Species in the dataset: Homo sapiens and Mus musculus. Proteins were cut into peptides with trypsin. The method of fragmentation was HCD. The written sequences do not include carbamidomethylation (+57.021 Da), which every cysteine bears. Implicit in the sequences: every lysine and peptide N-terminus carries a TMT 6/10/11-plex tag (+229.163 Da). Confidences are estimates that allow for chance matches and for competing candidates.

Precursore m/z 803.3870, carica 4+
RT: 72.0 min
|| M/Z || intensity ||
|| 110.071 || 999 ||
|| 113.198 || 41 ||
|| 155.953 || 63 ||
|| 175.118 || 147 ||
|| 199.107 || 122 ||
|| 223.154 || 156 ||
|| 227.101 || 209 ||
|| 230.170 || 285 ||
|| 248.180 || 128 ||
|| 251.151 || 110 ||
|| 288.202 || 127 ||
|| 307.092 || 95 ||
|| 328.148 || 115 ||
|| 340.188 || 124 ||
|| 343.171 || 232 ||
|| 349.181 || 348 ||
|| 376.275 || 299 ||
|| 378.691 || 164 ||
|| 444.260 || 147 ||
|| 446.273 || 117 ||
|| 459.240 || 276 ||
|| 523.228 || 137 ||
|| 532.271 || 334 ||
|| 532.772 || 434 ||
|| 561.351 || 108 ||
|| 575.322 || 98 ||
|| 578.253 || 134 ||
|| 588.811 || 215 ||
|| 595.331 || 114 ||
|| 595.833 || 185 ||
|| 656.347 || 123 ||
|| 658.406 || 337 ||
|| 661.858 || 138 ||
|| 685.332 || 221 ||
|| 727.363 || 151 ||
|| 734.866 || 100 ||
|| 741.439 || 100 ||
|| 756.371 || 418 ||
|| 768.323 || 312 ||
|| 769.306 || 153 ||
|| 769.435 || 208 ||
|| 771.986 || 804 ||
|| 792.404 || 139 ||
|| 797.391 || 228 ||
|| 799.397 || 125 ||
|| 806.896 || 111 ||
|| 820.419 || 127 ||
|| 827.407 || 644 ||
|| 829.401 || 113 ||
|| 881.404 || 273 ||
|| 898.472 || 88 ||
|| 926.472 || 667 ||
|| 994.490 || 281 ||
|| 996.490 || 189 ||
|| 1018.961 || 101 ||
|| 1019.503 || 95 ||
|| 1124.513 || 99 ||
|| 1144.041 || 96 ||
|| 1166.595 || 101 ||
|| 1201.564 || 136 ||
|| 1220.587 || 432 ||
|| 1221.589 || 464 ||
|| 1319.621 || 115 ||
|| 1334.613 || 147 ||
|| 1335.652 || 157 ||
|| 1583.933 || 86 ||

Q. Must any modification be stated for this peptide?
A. Yes (oxidation to kynurenine on W21).

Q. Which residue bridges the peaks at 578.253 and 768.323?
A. Observed 190.070, residue mass 190.074, matched to tryptophan (W) with oxidation to kynurenine.

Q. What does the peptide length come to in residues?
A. Residue count: 26.

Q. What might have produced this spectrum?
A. DNPEAAVHIFEGTHENPELIW(kyn)NDSSR 90%

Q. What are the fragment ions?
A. 110.071 (immonium H), 926.472 (b7), 827.407 (b6), 1221.589 (y10 isotope), 532.772 (b8 2+ isotope), 1220.587 (y10), 756.371 (b5), 349.181 (y3), 532.271 (b8 2+), 768.323 (y6), 230.170 (intact tag), 994.490 (y8), 459.240 (b2), 881.404 (y7), 797.391 (b13-NH3 2+), 685.332 (b4), 588.811 (b9 2+), 227.101 (int. PE), 223.154 (int. HI-CO), 1334.613 (y11), 175.118 (y1), 578.253 (y5), 340.188 (int. PEL), 199.107 (int. PE-CO), 1319.621 (y23-NH3 2+), 251.151 (int. HI)

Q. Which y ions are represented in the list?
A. y1, y3, y5, y6, y7, y8, y10 and y11.

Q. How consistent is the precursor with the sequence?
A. We calculate m/z 803.3877, so the error is -0.9 ppm.

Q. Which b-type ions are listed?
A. b2, b4, b5, b6, b7, b8 and b9.